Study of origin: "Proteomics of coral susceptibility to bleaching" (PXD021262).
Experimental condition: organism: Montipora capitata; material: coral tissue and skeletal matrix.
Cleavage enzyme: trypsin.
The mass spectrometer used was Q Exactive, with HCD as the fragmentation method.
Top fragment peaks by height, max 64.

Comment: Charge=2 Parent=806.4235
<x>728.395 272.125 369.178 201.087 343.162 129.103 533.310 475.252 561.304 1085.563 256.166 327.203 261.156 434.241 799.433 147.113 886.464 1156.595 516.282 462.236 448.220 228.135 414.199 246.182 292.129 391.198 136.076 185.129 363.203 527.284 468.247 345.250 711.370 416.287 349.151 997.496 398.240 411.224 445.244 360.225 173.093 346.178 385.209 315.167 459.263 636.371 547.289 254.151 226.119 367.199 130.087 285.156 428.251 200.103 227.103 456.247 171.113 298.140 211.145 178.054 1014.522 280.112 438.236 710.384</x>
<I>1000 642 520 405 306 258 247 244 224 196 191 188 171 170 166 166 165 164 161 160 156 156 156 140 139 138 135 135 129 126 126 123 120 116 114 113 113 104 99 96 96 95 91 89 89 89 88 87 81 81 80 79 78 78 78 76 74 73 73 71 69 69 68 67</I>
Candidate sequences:
1. AEAALAAQSAPGVDVNK (99%)
Molecular formula: C68H114N20O25
Precursor mass error: +3.7 ppm
Measured neutral mass: 1610.832 Da
Residues the ladder does not order: A1-E2, P11-V13
Peak identities: 129.103 = y1-H2O, 130.087 = y1-NH3, 147.113 = y1, 173.093 = a2, 185.129 = internal AL, 200.103 = internal AQ, 201.087 = b2, 226.119 = internal APG, 254.151 = internal PGV, 256.166 = internal AAL, 261.156 = y2, 272.125 = b3, 315.167 = a4, 327.203 = internal AALA, 343.162 = b4, 360.225 = y3, 369.178 = internal PGVD, 385.209 = internal EAAL, 428.251 = a5, 438.236 = b5-H2O, 456.247 = b5, 468.247 = internal PGVDV, 475.252 = y4, 527.284 = b6, 710.384 = y7-H2O, 711.370 = y7-NH3, 728.395 = y7, 799.433 = y8, 886.464 = y9, 997.496 = y10-NH3, 1014.522 = y10, 1085.563 = y11, 1156.595 = y12